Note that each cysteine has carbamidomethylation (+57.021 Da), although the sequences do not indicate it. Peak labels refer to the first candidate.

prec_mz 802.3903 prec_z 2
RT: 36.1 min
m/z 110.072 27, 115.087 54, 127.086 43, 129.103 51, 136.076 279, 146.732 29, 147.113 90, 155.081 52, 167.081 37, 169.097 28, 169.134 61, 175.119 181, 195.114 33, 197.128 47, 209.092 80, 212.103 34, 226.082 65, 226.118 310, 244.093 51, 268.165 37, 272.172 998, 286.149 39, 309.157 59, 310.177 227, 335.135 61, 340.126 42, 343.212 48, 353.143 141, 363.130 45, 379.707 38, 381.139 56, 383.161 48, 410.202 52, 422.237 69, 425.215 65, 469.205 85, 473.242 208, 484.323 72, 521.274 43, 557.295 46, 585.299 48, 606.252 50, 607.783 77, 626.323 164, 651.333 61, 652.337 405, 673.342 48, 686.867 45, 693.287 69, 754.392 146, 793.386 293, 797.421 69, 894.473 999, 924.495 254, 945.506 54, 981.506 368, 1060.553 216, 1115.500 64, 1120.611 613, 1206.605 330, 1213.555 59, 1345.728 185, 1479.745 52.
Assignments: 147.113 is y1 +K | 310.177 is y2 +Y | 473.242 is y3 +Y | 797.421 is y6 +PNI | 894.473 is y7 +P | 981.506 is y8 +S | 652.337 is y11²⁺ +PPQ | 244.093 is b2 +QD | 129.103 is y1-H2O | 226.082 is b2-H2O | 381.139 is b4-NH3 | 606.252 is b6-NH3 | 693.287 is b7-NH3 | 793.386 is precursor-H2O²⁺ | 127.086 is internal GP-CO | 155.081 is internal GP | 195.114 is internal PP | 212.103 is internal PN | 226.118 is internal PQ | 309.157 is internal PPN | 410.202 is internal PPQS | 422.237 is internal PPNI | 136.076 is immonium Y
What it could be:
1) QDGPPQSPPNIYYK | 99%
Molecular formula: C73H106N18O23; Explained intensity: 45%; Protein match: Ephrin-B3 (EFNB3, Q15768); Protein positions: 326-339; Taxon: Homo sapiens; Observed mass: 1602.766 Da; Order taken from the database: Q1-D2, P4-Q6, P9-I11

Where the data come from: Sample origin: Homo sapiens. The experiment used HCD for fragmentation.